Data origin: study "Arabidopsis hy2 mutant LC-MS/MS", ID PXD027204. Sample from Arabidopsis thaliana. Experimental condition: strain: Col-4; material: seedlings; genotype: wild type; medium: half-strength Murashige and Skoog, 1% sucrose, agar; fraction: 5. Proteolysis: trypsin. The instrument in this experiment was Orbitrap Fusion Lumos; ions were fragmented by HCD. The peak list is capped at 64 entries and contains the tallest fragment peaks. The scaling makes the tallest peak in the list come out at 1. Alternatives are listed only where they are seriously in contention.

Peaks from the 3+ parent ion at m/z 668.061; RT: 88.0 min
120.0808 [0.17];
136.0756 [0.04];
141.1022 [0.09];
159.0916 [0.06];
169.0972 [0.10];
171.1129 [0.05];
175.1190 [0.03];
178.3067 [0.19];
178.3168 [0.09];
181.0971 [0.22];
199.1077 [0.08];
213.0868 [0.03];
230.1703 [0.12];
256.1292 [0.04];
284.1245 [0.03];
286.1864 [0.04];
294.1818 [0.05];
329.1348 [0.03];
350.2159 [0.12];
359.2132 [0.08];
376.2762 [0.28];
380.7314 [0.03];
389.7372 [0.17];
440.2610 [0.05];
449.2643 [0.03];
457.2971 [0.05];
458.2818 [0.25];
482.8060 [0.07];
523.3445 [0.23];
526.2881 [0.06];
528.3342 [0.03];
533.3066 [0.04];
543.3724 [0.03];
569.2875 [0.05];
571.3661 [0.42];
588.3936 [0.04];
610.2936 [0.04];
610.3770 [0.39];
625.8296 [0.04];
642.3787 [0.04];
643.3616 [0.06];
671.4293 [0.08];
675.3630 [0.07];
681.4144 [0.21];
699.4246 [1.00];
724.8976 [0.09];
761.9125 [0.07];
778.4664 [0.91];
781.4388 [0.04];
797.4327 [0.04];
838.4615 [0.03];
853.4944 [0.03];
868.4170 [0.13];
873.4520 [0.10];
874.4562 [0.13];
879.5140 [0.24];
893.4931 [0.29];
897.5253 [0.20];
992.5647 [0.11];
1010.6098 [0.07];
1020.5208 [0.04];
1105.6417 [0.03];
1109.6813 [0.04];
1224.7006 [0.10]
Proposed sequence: [TMT6plex]-EVIQPTIVDPASFK[TMT6plex] - firm
Matched intensity: 76%
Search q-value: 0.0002
Fragment annotation: [(376.2762, "y1+ +K[TMT6plex]"), (523.3445, "y2+ +F"), (610.3770, "y3+ +S"), (681.4144, "y4+ +A"), (778.4664, "y5+ +P"), (389.7372, "y5++"), (893.4931, "y6+ +D"), (992.5647, "y7+ +V"), (1105.6417, "y8+ +I"), (359.2132, "b1+ +[TMT6plex]-E"), (458.2818, "b2+ +V"), (571.3661, "b3+ +I"), (699.4246, "b4+ +Q"), (897.5253, "b6+ +PT"), (1010.6098, "b7+ +I"), (1109.6813, "b8+ +V"), (1224.7006, "b9+ +D"), (380.7314, "y5-H2O++"), (879.5140, "b6-H2O+"), (543.3724, "a3+"), (671.4293, "a4+"), (141.1022, "int(PA-CO)"), (169.0972, "int(PA)"), (171.1129, "int(PT-CO)"), (181.0971, "int(PT-H2O)"), (199.1077, "int(PT)"), (213.0868, "int(DP)"), (256.1292, "int(PAS)"), (284.1245, "int(DPA)"), (526.2881, "int(PTIVD)"), (120.0808, "imm F"), (230.1703, "whole tag")]
Probable second peptide in the scan: [TMT6plex]-NIADTEFLGYDSLSAR, 3+, precursor 667.68. Ions: y1+ 175.1190, b2+ 457.2971, b3+ 528.3342, y5+ 533.3066, b4+ 643.3616, y8+ 868.4170, b6+ 873.4520, b7+ 1020.5208